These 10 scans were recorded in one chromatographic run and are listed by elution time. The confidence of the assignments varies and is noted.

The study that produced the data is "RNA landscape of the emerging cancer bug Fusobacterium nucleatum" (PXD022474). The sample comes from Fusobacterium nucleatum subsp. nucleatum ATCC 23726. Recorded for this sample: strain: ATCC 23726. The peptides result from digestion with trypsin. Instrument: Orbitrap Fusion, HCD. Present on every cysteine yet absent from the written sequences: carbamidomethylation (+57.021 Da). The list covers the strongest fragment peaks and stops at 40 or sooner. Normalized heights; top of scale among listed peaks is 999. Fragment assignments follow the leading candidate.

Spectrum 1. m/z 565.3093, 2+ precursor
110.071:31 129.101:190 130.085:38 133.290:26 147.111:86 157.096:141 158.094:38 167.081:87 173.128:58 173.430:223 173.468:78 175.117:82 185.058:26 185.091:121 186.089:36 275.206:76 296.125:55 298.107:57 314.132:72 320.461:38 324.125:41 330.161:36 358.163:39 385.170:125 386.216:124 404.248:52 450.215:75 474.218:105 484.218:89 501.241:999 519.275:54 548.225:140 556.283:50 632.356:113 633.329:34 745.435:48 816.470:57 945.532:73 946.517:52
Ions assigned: 147.11 (y(1)), 275.21 (y(2)), 404.25 (y(3)), 519.28 (y(4)), 632.36 (y(5)), 745.44 (y(6)), 816.47 (y(7)), 945.53 (y(8)), 185.09 (b(2)), 314.13 (b(3)), 385.17 (b(4)), 129.10 (y(1)-H2O), 130.09 (y(1)-NH3), 167.08 (b(2)-H2O), 296.13 (b(3)-H2O), 157.10 (a(2))
Ranking:
1) (+26)-ASEAIIDEKK - strong
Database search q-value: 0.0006
Residues whose order the peaks leave open: A1-S2

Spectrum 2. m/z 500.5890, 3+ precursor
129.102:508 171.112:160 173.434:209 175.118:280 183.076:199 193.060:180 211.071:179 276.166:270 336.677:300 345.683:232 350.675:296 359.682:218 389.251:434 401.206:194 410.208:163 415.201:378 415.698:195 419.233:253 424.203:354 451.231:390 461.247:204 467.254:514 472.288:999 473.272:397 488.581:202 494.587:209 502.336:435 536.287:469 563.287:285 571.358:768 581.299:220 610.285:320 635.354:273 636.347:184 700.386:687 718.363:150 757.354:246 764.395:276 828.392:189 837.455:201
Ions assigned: 175.12 (y(1)), 276.17 (y(2)), 389.25 (y(3)), 536.29 (y(4)), 635.35 (y(5)), 764.40 (y(6)), 451.23 (y(7)(2+)), 636.35 (y(10)(2+)), 472.29 (y(4)-CH4SO), 571.36 (y(5)-CH4SO), 837.46 (y(7)-CH4SO), 419.23 (y(7)-CH4SO(2+)), 211.07 (b(2)-H2O), 581.30 (b(5)-H2O), 359.68 (b(6)-H2O(2+)), 424.20 (b(7)-H2O(2+)), 494.59 (parent-H2O(3+))
Ranking:
1) (ac)-EGEKIHEVM(ox)ITR - weak

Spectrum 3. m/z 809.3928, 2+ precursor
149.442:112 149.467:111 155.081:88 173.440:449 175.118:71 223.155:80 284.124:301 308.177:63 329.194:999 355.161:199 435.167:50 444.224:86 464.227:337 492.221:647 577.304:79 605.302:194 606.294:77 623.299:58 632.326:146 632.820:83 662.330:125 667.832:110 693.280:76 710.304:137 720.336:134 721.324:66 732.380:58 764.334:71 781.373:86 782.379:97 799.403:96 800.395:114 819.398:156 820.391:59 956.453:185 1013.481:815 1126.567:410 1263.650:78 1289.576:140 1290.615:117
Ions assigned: 175.12 (y(1)), 329.19 (y(3)), 444.22 (y(4)), 720.34 (y(6)), 819.40 (y(7)), 956.45 (y(8)), 1013.48 (y(9)), 1126.57 (y(10)), 632.33 (y(11)(2+)), 667.83 (y(12)(2+)), 155.08 (b(2)), 284.12 (b(3)), 355.16 (b(4)), 492.22 (b(5)), 605.30 (b(6)), 662.33 (b(7)), 1289.58 (b(12)), 623.30 (y(11)-H2O(2+)), 781.37 (b(8)-H2O), 464.23 (a(5)), 800.40 (parent-H2O(2+))
Ranking:
1) (+26)-AGEAHLGHVFEDGPR - strong
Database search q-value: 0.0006
Residues whose order the peaks leave open: A1-G2, F10-E11, G13-P14

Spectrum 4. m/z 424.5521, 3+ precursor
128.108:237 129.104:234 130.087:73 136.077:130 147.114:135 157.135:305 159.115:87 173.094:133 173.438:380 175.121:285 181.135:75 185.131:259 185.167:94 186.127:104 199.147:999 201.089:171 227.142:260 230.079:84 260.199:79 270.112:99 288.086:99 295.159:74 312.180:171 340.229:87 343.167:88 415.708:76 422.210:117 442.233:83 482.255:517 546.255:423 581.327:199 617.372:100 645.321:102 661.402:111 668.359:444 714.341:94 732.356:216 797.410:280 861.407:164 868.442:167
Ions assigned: 175.12 (y(1)), 312.18 (y(2)), 546.26 (y(4)), 645.32 (y(5)), 732.36 (y(6)), 861.41 (y(7)), 227.14 (b(2)), 340.23 (b(3)), 295.16 (y(2)-NH3), 482.26 (y(4)-CH4SO), 581.33 (y(5)-CH4SO), 668.36 (y(6)-CH4SO), 714.34 (y(6)-H2O), 868.44 (y(8)-CH4SO), 199.15 (a(2))
Ranking:
1) (ac)-AILAESVSM(ox)HR - moderate

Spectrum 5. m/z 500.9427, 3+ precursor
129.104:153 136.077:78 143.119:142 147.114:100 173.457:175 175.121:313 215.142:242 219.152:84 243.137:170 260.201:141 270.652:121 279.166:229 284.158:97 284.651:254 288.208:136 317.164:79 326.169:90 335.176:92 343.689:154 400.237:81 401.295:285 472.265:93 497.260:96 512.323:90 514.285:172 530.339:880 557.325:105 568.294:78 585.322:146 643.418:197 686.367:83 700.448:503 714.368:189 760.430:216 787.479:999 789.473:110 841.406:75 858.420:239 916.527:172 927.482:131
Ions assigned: 175.12 (y(1)), 288.21 (y(2)), 401.30 (y(3)), 530.34 (y(4)), 643.42 (y(5)), 700.45 (y(6)), 787.48 (y(7)), 916.53 (y(8)), 400.24 (b(3)), 514.29 (b(4)), 585.32 (b(5)), 714.37 (b(6)), 858.42 (b(8)), 512.32 (y(4)-H2O), 497.26 (b(4)-NH3), 568.29 (b(5)-NH3), 284.16 (b(5)-H2O(2+)), 284.65 (b(5)-NH3(2+)), 557.33 (a(5)), 686.37 (a(6)), 215.14 (internal IE-CO), 243.14 (internal IE)
Ranking:
1) R(cit)KNNAESGIELLR - moderate
2) RKN(deam)NAESGIELLR - very weak
Localization is not certain.

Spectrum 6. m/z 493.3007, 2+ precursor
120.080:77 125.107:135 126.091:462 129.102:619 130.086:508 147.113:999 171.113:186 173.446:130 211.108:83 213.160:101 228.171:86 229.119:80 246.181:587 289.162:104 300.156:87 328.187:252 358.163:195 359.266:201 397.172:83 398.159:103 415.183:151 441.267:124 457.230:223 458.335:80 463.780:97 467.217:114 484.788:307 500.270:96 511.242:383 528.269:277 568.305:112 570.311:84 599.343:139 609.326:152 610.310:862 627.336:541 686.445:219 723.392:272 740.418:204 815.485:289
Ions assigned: 147.11 (y(1)), 246.18 (y(2)), 359.27 (y(3)), 458.34 (y(4)), 686.45 (y(6)), 815.49 (y(7)), 171.11 (b(1)), 300.16 (b(2)), 415.18 (b(3)), 528.27 (b(4)), 627.34 (b(5)), 740.42 (b(6)), 129.10 (y(1)-H2O), 130.09 (y(1)-NH3), 228.17 (y(2)-H2O), 397.17 (b(3)-H2O), 398.16 (b(3)-NH3), 511.24 (b(4)-NH3), 609.33 (b(5)-H2O), 610.31 (b(5)-NH3), 723.39 (b(6)-NH3), 500.27 (a(4)), 599.34 (a(5)), 484.79 (parent-NH3(2+)), 213.16 (internal IV), 229.12 (internal DI), 328.19 (internal DIV), 358.16 (internal EDI), 457.23 (internal EDIV)
Ranking:
1) (ac)-KEDIVIVK - strong
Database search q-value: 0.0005
Residues whose order the peaks leave open: none

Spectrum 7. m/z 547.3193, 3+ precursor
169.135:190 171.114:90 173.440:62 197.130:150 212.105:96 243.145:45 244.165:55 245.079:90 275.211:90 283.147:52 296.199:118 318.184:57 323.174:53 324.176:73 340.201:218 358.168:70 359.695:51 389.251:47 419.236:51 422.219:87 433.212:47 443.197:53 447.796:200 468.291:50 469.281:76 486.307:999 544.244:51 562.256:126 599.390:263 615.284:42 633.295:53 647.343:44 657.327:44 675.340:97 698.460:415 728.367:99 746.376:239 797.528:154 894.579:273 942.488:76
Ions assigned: 275.21 (y(2)), 389.25 (y(3)), 486.31 (y(4)), 599.39 (y(5)), 698.46 (y(6)), 797.53 (y(7)), 894.58 (y(8)), 447.80 (y(8)(2+)), 318.18 (b(2)), 433.21 (b(3)), 562.26 (b(4)), 675.34 (b(5)), 746.38 (b(6)), 422.22 (b(7)(2+)), 942.49 (b(8)), 469.28 (y(4)-NH3), 544.24 (b(4)-H2O), 657.33 (b(5)-H2O), 728.37 (b(6)-H2O), 647.34 (a(5)), 169.14 (internal PV-CO), 197.13 (internal PV), 212.11 (internal PN), 243.15 (internal NK), 245.08 (internal DE), 296.20 (internal PVV), 340.20 (internal PNK)
Ranking:
1) (ac)-FKDEIAPVVIPNKK - strong
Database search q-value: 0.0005
Residues whose order the peaks leave open: F1-K2

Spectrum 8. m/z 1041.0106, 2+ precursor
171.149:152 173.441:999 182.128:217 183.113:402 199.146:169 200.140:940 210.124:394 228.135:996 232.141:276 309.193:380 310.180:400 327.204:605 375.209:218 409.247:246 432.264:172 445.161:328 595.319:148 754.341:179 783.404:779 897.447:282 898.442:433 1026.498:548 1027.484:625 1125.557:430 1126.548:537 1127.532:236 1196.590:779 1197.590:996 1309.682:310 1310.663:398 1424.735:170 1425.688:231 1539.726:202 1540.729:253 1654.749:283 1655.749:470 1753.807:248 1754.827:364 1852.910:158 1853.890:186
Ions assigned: 232.14 (y(2)), 432.26 (y(4)), 595.32 (y(5)), 783.40 (y(7)), 898.44 (y(8)), 1027.48 (y(9)), 1126.55 (y(10)), 1197.59 (y(11)), 1310.66 (y(12)), 1425.69 (y(13)), 1540.73 (y(14)), 1655.75 (y(15)), 1754.83 (y(16)), 1853.89 (y(17)), 228.14 (b(2)), 327.20 (b(3)), 210.12 (b(2)-H2O), 309.19 (b(3)-H2O), 310.18 (b(3)-NH3), 409.25 (b(4)-NH3), 754.34 (b(7)-NH3), 200.14 (a(2)), 171.15 (internal VV-CO), 199.15 (internal VV), 445.16 (internal VDDD)
Ranking:
1) QVVVDDDIAVEN(deam)STYTVGR - strong
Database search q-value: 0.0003
Residues whose order the peaks leave open: Q1-V2, S13-T14, T16-V17, G18-R19

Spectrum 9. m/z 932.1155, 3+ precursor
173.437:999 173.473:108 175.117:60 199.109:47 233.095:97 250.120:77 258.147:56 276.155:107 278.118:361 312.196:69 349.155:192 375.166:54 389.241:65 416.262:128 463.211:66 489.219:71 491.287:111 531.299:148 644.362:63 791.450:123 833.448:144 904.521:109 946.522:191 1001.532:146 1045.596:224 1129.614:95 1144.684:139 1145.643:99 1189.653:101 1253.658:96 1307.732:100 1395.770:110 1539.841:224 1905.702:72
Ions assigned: 276.16 (y(2)), 491.29 (y(4)), 833.45 (y(7)), 946.52 (y(8)), 1045.60 (y(9)), 1144.68 (y(10)), 1307.73 (y(11)), 278.12 (b(2)), 349.16 (b(3)), 258.15 (y(2)-H2O), 250.12 (a(2))
Ranking:
1) YNAANYETTQDQSYVVLNDISKEK with an M+1 precursor - strong
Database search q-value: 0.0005
Residues whose order the peaks leave open: Y1-N2, A4-S13, N18-I20, S21-K22, E23-K24

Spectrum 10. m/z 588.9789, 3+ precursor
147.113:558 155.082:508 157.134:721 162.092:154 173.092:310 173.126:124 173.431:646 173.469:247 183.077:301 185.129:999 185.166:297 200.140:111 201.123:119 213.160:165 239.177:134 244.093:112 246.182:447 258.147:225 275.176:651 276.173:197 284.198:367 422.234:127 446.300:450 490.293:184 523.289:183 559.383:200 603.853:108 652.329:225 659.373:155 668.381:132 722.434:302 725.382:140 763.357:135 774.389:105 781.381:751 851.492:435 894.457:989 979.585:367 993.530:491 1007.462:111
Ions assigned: 147.11 (y(1)), 246.18 (y(2)), 446.30 (y(4)), 559.38 (y(5)), 722.43 (y(6)), 851.49 (y(7)), 979.59 (y(8)), 490.29 (y(8)(2+)), 603.85 (y(10)(2+)), 668.38 (y(11)(2+)), 659.37 (y(11)-H2O(2+)), 183.08 (b(2)-H2O), 173.09 (a(2))
Ranking:
1) EANNENIKEYLSIVK with an M+1 precursor - very strong
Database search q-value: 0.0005
Residues whose order the peaks leave open: E1-N4, N6-I7, S12-I13